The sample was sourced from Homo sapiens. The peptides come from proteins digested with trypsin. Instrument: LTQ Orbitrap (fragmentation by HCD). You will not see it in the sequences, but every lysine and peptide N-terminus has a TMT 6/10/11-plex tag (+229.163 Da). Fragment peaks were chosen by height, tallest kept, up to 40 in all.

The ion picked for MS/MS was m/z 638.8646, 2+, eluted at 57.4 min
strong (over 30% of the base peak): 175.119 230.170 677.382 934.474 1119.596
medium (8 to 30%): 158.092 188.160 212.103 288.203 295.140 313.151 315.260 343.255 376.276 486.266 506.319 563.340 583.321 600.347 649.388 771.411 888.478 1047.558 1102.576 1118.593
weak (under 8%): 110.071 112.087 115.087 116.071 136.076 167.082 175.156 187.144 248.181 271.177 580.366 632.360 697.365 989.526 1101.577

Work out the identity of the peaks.
175.12 is y1 +R, 288.20 is y2 +L, 600.35 is y5 +PNT, 771.41 is y7 +GN, 934.47 is y8 +Y, 343.26 is b1 +L, 506.32 is b2 +Y, 563.34 is b3 +G, 677.38 is b4 +N, 888.48 is b6 +PN, 989.53 is b7 +T, 158.09 is y1-NH3, 271.18 is y2-NH3, 486.27 is y4-NH3, 583.32 is y5-NH3, 697.37 is y6-NH3, 315.26 is a1, 649.39 is a4, 212.10 is internal NP, 295.14 is internal PNT-H2O, 313.15 is internal PNT, 112.09 is immonium R-NH3, 136.08 is immonium Y, 230.17 is cleaved tag

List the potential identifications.
1. LYGNPNTLR (0.99)

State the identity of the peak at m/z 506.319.
The peak at m/z 506.319 is assigned to b2, which represents the first 2 residues (LY), charge 1+.

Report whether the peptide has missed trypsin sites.
Missed cleavages: none.